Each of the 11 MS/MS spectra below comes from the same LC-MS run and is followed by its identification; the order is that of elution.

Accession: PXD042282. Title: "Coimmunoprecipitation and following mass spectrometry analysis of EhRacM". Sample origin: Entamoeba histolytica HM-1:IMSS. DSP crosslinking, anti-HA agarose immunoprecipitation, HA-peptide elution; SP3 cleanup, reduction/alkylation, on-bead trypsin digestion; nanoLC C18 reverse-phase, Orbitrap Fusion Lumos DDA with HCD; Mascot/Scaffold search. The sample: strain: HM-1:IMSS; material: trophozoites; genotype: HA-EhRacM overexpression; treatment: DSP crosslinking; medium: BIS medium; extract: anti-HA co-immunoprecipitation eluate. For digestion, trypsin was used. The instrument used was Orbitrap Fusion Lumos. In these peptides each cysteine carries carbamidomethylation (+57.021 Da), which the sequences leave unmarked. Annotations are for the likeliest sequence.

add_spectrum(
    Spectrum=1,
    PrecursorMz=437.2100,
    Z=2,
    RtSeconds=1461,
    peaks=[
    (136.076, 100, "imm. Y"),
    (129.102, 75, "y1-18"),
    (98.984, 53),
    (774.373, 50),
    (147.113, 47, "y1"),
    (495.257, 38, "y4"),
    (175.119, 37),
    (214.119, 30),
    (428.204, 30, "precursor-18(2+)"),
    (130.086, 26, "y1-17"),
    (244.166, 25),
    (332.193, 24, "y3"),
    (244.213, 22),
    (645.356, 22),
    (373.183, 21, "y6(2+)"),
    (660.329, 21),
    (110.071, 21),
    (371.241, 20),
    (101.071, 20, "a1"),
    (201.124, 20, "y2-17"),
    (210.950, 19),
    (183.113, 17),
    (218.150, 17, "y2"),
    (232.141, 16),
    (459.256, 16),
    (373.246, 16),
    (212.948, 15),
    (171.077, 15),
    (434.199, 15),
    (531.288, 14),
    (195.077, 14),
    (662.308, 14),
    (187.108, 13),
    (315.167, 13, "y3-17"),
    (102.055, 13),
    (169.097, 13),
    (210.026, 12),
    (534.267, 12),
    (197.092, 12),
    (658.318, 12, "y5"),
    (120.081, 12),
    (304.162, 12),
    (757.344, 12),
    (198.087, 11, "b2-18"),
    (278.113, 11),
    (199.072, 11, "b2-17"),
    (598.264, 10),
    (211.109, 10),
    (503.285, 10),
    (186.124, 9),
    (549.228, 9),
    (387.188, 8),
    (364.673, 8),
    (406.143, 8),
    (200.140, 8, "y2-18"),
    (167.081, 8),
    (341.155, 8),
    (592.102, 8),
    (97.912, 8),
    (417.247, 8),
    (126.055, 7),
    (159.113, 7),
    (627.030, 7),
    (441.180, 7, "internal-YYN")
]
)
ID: QSYYNAK [confident]
Mods: none
Mass error: +3.0 ppm
Bonds covered: 6 of 6
Probable second peptide in the scan: VNENLER, 2+, precursor 437.23. Ions: y1 175.119, b2 214.119, y2 304.162, y3 417.247, y4 531.288, y5 660.329, y6 774.373

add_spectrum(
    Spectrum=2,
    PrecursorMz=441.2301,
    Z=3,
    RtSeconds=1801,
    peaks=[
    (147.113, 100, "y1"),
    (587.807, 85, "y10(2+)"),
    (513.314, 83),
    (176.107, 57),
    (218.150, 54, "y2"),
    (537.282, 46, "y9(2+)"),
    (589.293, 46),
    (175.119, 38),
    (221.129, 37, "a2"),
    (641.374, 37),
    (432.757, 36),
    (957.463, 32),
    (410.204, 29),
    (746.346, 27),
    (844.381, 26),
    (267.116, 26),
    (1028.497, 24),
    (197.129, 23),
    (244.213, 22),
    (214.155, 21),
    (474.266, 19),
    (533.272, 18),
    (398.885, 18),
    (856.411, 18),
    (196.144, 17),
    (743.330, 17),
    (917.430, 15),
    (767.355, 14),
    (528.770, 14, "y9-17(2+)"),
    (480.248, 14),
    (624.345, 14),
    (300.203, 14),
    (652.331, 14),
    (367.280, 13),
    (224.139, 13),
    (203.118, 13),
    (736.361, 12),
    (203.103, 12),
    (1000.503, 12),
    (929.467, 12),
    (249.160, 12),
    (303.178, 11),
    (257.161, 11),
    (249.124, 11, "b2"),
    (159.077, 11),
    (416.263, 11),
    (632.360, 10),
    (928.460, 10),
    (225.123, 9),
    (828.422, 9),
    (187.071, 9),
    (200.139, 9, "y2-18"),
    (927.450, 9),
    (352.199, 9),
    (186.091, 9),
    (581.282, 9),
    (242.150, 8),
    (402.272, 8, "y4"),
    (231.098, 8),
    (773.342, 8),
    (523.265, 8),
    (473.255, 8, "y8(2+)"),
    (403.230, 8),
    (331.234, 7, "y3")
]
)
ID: FTQEREEALAK [confident]
Mods: none
Mass error: +0.8 ppm
Bonds covered: 7 of 10

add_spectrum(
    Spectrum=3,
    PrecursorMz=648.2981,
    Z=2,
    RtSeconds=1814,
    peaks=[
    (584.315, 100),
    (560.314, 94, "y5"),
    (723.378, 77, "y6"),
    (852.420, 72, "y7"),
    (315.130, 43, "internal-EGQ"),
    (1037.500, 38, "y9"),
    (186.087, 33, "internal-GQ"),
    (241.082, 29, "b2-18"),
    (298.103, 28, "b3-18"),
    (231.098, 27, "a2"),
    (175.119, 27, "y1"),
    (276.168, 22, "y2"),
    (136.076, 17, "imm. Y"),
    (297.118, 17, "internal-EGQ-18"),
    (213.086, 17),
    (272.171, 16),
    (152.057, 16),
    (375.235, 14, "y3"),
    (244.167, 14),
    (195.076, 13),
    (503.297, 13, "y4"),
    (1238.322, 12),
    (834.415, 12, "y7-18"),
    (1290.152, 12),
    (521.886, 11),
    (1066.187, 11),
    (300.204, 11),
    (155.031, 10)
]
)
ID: EEGQEYGQVTR [confident]
Mods: none
Mass error: +2.1 ppm
Bonds covered: 8 of 10

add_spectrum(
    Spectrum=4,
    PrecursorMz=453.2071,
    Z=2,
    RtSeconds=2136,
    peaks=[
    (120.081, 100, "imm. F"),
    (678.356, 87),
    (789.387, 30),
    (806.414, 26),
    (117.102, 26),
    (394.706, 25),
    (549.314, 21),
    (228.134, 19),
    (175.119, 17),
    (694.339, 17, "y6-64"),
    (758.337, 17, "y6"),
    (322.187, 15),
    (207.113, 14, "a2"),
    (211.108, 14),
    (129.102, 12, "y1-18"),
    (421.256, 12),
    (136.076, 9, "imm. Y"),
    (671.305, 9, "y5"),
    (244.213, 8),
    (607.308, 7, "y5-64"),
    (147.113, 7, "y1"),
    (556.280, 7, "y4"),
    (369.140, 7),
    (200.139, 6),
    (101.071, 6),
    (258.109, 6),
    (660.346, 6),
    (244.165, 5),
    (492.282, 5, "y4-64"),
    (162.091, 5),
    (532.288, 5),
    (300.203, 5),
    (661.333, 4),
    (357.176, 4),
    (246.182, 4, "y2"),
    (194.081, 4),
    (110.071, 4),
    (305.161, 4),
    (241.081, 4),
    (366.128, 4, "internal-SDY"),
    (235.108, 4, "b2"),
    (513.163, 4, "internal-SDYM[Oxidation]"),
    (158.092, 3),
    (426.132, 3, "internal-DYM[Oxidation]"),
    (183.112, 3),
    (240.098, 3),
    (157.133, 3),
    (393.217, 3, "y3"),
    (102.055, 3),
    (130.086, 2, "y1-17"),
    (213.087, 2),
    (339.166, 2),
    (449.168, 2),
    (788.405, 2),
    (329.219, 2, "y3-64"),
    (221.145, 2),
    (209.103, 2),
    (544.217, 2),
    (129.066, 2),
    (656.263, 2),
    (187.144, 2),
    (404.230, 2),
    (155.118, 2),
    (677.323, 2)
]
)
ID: FSDYM[Oxidation]VK [confident]
Mods: oxidation on M5
Mass error: -0.5 ppm
Bonds covered: 6 of 6
Probable second peptide in the scan: VQEQVFR, 2+, precursor 453.25. Ions: y1 175.119, b2 228.134, y2 322.187, b3 357.176, y3 421.256, y4 549.314, y5 678.356, y6 806.414

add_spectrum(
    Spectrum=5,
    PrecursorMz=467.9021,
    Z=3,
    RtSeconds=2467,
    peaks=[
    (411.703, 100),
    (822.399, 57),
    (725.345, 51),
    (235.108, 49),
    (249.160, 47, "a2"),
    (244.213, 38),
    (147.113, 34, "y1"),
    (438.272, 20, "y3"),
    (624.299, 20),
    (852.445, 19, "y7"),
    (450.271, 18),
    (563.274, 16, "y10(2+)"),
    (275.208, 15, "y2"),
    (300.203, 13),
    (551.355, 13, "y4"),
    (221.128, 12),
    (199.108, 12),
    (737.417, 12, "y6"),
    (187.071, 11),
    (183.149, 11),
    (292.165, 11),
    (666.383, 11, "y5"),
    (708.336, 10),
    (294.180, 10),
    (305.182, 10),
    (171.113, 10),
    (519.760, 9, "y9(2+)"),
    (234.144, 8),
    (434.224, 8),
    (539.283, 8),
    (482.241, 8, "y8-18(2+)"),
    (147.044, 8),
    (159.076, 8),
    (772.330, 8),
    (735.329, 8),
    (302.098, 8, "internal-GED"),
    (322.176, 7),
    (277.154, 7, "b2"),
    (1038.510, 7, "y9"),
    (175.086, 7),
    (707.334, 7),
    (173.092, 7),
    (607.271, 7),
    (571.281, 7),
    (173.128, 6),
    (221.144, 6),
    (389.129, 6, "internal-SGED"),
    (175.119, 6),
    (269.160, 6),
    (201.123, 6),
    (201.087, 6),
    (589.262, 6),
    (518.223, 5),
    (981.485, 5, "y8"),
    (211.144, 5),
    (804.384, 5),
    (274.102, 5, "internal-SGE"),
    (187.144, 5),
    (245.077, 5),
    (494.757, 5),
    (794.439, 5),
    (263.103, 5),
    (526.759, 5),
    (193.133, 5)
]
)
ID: YLSGEDADLYKK [confident]
Mods: none
Mass error: +1.5 ppm
Bonds covered: 10 of 11

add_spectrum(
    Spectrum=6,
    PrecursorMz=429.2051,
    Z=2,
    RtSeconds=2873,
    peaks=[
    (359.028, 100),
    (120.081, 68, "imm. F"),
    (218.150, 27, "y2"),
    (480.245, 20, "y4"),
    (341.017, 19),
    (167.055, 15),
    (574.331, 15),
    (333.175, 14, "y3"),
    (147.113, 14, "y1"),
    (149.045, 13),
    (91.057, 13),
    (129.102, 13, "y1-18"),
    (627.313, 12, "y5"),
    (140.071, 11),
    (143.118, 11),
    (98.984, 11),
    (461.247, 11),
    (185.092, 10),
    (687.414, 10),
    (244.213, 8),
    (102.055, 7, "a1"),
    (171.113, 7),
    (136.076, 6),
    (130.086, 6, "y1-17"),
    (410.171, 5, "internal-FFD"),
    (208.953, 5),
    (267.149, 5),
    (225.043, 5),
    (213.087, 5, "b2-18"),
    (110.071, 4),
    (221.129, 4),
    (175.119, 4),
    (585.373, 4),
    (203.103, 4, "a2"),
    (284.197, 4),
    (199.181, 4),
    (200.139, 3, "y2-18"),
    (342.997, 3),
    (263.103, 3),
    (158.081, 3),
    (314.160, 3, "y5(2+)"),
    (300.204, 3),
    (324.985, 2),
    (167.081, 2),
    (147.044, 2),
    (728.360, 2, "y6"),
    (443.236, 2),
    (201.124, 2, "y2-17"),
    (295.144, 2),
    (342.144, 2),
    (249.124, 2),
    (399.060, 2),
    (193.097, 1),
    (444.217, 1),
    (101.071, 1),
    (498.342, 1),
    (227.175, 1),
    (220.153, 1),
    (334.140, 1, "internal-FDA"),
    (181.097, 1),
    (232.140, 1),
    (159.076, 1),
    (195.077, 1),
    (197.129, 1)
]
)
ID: ETFFDAK [confident]
Mods: none
Mass error: -1.2 ppm
Bonds covered: 6 of 6

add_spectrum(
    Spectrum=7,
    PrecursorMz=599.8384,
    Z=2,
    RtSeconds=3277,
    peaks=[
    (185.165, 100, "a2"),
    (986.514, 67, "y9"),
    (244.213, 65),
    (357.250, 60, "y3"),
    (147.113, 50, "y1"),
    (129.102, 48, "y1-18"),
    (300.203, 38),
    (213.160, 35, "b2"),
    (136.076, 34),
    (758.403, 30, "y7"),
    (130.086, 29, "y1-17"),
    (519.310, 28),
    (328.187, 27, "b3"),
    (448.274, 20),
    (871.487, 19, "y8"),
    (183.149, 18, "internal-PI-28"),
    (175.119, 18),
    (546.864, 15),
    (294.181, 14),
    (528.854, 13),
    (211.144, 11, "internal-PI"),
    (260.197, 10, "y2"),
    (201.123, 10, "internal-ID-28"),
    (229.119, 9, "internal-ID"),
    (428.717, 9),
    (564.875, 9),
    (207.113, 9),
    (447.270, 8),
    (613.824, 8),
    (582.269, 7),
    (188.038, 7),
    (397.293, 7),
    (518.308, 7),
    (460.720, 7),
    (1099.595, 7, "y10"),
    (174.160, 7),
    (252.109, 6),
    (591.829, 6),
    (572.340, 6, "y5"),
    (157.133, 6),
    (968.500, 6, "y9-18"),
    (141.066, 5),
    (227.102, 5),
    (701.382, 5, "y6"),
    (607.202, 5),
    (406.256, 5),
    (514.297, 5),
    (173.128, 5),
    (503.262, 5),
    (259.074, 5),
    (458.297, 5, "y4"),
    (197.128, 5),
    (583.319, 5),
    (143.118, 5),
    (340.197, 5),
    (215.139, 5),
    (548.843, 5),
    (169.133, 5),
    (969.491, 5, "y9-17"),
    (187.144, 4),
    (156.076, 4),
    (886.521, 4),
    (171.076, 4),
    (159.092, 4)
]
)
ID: VIDLGENTPIK [confident]
Mods: none
Mass error: +1.5 ppm
Bonds covered: 10 of 10

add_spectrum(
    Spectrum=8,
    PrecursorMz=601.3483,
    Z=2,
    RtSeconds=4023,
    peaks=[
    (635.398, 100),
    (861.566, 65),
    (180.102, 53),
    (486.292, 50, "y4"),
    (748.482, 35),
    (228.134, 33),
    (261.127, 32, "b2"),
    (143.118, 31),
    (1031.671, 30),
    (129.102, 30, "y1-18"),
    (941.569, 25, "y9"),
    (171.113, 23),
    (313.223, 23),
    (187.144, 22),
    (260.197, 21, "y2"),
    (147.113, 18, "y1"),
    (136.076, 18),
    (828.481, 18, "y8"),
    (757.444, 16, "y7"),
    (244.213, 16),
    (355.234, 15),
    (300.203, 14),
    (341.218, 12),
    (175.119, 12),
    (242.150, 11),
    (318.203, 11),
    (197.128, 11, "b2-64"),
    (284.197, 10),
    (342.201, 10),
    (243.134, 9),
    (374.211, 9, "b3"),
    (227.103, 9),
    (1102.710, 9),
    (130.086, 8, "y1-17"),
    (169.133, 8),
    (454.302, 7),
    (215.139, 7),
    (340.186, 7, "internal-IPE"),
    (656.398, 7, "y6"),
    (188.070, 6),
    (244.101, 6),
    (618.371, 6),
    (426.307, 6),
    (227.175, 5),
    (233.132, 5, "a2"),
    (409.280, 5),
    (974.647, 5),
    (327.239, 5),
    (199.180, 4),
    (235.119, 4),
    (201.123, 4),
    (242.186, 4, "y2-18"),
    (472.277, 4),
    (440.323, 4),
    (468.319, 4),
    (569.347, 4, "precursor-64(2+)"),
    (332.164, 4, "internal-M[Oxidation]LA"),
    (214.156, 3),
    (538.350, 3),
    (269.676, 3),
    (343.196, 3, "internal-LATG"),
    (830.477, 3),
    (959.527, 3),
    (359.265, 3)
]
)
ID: LM[Oxidation]LATGIPELK [confident]
Mods: oxidation on M2
Mass error: +2.7 ppm
Bonds covered: 7 of 10
Probable second peptide in the scan: VAGILLPHIIR, 2+, precursor 601.39. Ions: b2 171.113, y1 175.119, b3 228.134, b4 341.218, b5 454.302, y4 538.350, y5 635.398, y6 748.482, y7 861.566, y8 974.647, y9 1031.671, y10 1102.710

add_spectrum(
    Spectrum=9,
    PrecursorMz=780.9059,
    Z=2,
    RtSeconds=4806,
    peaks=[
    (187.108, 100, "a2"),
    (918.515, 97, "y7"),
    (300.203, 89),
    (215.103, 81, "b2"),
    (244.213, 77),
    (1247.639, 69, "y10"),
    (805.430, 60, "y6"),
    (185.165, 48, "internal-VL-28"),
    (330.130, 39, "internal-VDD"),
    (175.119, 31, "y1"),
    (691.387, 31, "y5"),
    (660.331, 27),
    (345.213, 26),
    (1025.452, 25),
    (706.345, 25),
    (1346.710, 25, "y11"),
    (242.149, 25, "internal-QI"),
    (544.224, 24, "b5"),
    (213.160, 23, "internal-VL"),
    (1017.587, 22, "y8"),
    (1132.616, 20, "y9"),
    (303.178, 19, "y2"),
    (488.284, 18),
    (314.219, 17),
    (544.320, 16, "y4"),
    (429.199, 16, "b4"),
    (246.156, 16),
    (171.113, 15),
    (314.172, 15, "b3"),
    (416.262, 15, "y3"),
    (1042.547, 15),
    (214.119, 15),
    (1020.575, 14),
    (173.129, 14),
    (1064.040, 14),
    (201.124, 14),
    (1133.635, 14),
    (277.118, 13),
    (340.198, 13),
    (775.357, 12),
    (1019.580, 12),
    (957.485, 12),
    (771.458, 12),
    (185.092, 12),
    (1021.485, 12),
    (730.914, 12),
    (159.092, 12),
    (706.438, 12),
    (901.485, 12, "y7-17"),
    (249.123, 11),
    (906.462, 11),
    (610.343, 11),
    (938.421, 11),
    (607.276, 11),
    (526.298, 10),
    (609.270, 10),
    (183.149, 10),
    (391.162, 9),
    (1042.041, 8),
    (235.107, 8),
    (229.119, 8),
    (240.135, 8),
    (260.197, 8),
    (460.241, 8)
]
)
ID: DVVDDVLNFQIQR [confident]
Mods: none
Mass error: +1.8 ppm
Bonds covered: 11 of 12

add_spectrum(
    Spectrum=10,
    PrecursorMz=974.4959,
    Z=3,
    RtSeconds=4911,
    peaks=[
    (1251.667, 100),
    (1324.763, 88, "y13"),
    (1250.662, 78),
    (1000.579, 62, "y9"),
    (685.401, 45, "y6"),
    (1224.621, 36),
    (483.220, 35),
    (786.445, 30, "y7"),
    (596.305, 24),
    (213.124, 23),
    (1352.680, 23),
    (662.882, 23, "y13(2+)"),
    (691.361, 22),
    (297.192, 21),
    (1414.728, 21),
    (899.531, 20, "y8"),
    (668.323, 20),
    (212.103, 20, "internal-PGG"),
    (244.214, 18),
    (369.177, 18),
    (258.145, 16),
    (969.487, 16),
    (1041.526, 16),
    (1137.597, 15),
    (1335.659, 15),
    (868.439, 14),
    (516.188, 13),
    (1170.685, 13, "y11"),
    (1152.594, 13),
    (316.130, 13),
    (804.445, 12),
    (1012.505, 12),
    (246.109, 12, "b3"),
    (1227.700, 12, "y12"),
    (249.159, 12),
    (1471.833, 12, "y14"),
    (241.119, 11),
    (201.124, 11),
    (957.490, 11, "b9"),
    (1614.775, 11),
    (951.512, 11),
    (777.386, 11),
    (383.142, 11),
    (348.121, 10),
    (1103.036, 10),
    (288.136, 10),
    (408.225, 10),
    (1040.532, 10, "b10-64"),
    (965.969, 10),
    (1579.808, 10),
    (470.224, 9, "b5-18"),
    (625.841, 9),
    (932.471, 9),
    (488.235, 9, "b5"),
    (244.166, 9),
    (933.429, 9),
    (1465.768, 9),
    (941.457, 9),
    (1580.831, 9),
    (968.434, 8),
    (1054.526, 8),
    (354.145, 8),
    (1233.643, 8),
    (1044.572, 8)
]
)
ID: SGTIEINELM[Oxidation]M[Oxidation]AQFPGGITLTPQTALR [fairly confident]
Mods: oxidation on M10 and oxidation on M11
Mass error: -0.5 ppm
Bonds covered: 11 of 26

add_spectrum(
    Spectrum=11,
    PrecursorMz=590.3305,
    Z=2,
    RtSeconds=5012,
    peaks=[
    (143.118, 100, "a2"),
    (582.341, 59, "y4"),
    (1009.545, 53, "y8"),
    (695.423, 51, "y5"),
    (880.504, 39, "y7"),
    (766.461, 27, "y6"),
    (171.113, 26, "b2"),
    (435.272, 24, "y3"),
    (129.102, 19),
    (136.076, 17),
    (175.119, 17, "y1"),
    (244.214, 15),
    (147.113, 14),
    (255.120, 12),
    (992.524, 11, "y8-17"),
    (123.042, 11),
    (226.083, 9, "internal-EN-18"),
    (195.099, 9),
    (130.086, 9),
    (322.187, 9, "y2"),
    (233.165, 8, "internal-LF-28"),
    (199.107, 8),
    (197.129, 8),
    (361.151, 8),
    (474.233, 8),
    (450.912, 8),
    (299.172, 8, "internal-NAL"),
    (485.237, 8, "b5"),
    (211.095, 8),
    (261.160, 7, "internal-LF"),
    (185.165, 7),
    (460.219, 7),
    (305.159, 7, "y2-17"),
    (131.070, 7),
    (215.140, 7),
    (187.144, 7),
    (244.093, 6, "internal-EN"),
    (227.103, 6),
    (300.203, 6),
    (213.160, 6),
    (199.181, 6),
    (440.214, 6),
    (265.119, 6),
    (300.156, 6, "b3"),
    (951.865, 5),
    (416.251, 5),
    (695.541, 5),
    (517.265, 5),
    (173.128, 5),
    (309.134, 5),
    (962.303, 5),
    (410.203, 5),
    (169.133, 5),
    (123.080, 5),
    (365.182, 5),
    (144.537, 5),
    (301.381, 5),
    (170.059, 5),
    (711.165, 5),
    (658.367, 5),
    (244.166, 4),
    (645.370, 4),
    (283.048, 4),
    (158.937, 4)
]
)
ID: GIENALFLFR [confident]
Mods: none
Mass error: +1.4 ppm
Bonds covered: 8 of 9